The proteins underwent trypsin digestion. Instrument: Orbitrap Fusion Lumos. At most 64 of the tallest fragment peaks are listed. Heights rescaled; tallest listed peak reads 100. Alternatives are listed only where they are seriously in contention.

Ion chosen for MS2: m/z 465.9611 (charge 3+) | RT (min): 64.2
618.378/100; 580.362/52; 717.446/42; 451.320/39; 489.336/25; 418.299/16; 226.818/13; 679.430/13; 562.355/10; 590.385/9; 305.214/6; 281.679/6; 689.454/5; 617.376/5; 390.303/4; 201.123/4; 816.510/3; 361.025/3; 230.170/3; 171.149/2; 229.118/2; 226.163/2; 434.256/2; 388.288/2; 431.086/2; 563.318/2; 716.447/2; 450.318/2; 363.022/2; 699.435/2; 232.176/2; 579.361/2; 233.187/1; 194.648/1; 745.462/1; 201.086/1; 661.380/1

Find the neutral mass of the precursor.
The value is 1394.861 Da, the product of (m/z − 1.00728) and 3.

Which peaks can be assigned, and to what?
451.320 = y1 +K[+304.2071], 226.163 = y1++, 580.362 = y2 +E, 679.430 = y3 +V, 418.299 = b1 +[+304.2071]-L, 489.336 = b2 +A, 618.378 = b3 +E, 717.446 = b4 +V, 816.510 = b5 +V, 562.355 = y2-H2O, 281.679 = y2-H2O++, 699.435 = b4-H2O, 390.303 = a1, 590.385 = a3, 689.454 = a4, 201.086 = AE internal, 201.123 = EV-CO internal, 229.118 = EV internal, 305.214 = cleaved tag

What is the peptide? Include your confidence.
[+304.2071]-LAEVVEK[+304.2071]
How sure: 0.95
Competing matches: none

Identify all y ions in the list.
y1, y2 and y3.

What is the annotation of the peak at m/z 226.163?
What appears at m/z 226.163 is y1++, namely the last residue (K), charge 2+.

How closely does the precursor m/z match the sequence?
Calculation gives m/z 465.9616, hence an error of -1.1 ppm.

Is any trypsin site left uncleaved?
Zero missed sites.